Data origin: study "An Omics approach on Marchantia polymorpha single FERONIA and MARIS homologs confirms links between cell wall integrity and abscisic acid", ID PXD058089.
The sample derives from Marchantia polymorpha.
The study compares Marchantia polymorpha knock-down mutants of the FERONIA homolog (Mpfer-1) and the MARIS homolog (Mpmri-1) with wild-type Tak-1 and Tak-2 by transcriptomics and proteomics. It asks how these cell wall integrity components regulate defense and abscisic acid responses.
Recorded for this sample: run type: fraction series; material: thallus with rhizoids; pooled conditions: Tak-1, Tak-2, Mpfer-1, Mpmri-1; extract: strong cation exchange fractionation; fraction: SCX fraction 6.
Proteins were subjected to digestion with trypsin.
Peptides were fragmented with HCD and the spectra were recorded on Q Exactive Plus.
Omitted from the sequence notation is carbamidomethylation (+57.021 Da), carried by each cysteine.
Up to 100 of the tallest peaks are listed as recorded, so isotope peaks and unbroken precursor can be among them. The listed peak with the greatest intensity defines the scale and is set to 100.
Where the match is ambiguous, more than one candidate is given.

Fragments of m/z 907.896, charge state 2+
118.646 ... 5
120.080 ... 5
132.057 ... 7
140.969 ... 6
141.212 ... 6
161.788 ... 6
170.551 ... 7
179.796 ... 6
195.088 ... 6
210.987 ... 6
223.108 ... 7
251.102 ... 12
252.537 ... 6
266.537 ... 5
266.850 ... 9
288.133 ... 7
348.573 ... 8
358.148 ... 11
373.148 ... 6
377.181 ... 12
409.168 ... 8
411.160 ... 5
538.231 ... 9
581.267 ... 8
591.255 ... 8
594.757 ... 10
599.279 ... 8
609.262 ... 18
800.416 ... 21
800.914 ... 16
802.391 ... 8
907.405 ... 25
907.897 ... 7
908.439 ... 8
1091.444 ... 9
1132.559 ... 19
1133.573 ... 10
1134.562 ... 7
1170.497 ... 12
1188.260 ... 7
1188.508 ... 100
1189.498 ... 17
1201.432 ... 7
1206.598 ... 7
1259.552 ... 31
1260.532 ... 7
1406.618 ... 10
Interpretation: SYGTFAPSSSGESSHSQV (confidence 0.90)
PTMs: none
Molecular formula: C76H111N21O31
Calculated mass: 1813.7755 Da
Order not shown by the fragments: S1-Y2, G3-T4, S8-V18
Fragment annotation: 1188.508 y12+ | 1259.552 y13+ | 609.262 b6-H2O+ | 377.181 int GTFA | 1170.497 y12-H2O+ | 251.102 b2+ | 1406.618 y14+ | 594.757 y12++ | 538.231 b5-H2O+ | 1091.444 y11+ | 409.168 b4+ | 223.108 a2+ | 907.897 precursor++ | 120.080 F immonium